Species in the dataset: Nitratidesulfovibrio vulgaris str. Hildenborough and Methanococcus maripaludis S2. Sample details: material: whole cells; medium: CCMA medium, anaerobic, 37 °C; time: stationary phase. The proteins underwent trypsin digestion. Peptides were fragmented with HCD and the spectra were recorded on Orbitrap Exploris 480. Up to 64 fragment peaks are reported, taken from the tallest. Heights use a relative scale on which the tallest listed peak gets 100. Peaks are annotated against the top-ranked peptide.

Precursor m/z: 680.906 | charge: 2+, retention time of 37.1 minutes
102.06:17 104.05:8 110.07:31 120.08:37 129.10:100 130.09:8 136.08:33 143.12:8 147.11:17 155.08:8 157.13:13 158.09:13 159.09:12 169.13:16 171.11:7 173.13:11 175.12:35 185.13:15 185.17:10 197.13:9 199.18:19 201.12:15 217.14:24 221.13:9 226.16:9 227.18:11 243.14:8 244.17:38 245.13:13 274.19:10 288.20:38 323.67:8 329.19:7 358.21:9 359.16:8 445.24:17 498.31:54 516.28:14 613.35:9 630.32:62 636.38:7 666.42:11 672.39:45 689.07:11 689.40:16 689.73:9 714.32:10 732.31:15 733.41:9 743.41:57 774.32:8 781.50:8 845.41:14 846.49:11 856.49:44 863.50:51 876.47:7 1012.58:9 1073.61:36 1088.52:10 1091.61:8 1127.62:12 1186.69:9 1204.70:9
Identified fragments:
175.12: y1
288.20: y2
863.50: y7
1091.61: y9
1204.70: y10
498.31: b4
781.50: b7
1073.61: b9
1186.69: b10
158.09: y1-17
672.39: precursor-17^2+
102.06: imm E
136.08: imm Y
Candidate: RLLDGILYELR
Match confidence: 0.99
Could also be: none found
Mods: none
Calculated monoisotopic mass: 1359.7874 Da
Explained intensity: 29%
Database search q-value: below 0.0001
Source protein: DUF1844 domain-containing protein (DVU_0493, Q72ES6)
Protein's organism: Nitratidesulfovibrio vulgaris
Measured neutral mass: 1359.797 Da
Order taken from the database: L3-D4, G5-L7, Y8-E9
Apparently also in the isolation window: MLETAGEIADGVLINASNPK, 3+, precursor 681.69. Ions: y1 147.11, y2 244.17, b2 245.13, y3 358.21, y4 445.24, y5 516.28, y6 630.32, y7 743.41, b8 845.41, y8 856.49, y10 1012.58, y11 1127.62